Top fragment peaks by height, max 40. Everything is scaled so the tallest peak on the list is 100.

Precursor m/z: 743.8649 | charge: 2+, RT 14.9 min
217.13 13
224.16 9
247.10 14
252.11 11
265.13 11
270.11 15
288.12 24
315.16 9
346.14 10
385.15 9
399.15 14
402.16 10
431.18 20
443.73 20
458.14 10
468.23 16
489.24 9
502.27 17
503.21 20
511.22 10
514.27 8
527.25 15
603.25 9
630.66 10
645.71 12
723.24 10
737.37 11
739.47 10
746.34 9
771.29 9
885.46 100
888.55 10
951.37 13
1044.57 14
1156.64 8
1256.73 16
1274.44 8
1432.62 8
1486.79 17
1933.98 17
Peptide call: NTADTVPFEHVTR - strong
Elemental formula: C64H99N19O22; Calculated mass: 1485.7212 Da; Precursor mass error: -4.0 ppm; Share of listed intensity explained: 29%; Bond coverage: 3 of 12; Neutral mass: 1485.715 Da; Residues whose order the peaks leave open: N1-D4, P7-R13
Matched peaks: 885.46 is y7; 288.12 is int. TAD; 503.21 is b5; 270.11 is b3-NH3; 402.16 is b4

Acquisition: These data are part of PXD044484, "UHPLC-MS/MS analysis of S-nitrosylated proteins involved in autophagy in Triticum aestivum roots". The biological source of the sample is Triticum aestivum. Recorded for this sample: strain: Kazanskaya Yubileinaya; material: root tips; extract: water-soluble proteins, in-gel trypsin digest of excised gel band. Digestion of the proteins employed trypsin. The spectra were recorded on timsTOF Pro 2.